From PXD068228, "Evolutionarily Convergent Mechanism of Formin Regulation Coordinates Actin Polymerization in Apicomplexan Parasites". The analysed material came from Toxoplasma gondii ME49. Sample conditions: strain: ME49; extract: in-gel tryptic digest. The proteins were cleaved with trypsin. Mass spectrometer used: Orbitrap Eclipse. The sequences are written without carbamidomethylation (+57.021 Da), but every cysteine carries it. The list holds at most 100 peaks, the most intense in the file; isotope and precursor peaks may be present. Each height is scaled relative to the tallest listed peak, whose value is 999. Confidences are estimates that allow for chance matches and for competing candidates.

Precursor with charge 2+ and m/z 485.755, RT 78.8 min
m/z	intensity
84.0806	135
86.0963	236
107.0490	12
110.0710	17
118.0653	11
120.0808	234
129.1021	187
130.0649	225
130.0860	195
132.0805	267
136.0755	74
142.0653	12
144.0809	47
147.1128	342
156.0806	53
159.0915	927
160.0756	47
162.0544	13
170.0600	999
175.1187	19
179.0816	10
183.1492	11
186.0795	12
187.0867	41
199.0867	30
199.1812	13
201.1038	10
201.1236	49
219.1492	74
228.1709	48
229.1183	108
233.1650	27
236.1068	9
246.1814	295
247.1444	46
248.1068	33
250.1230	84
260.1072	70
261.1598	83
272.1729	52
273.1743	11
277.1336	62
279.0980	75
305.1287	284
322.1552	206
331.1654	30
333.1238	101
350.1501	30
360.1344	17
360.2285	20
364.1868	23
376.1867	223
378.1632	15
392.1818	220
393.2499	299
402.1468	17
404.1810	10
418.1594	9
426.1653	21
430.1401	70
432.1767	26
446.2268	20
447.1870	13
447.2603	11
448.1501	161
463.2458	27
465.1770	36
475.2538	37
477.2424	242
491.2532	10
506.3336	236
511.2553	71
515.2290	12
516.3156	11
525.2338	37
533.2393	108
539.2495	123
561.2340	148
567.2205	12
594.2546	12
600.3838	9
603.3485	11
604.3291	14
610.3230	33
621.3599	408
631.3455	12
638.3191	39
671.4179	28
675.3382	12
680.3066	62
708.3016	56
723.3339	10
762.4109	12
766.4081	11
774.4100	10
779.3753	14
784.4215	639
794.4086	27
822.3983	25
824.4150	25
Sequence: WYDIFVK (prob. 0.99)
Modifications: none
Formula: C50H67N9O11
Calculated monoisotopic mass: 969.4960 Da
Bonds covered: 6 of 6
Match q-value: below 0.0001
From protein: Inner membrane complex protein IMC2A (IMC2A, S8G6H2)
Protein positions: 465-471
Protein's organism: Toxoplasma gondii
Residues whose order the peaks leave open: none
Annotated peaks: 159.0915 [imm W] | 784.4215 [y6] | 621.3599 [y5] | 147.1128 [y1] | 393.2499 [y3] | 246.1814 [y2] | 477.2424 [precursor-NH3²⁺] | 86.0963 [imm L/I] | 506.3336 [y4] | 120.0808 [imm F] | 376.1867 [internal DIF] | 392.1818 [internal YDI] | 322.1552 [a2] | 130.0860 [y1-NH3] | 129.1021 [y1-H2O] | 84.0806 [imm K-NH3] | 539.2495 [internal YDIF] | 229.1183 [internal DI] | 261.1598 [internal IF] | 279.0980 [internal YD] | 219.1492 [internal FV-CO] | 136.0755 [imm Y] | 201.1236 [internal DI-CO] | 228.1709 [y2-H2O] | 247.1444 [internal FV] | 475.2538 [internal DIFV] | 465.1770 [b3] | 350.1501 [b2] | 233.1650 [internal IF-CO] | 360.2285 [internal IFV] | 604.3291 [y5-NH3] | 766.4081 [y6-H2O] | 603.3485 [y5-H2O]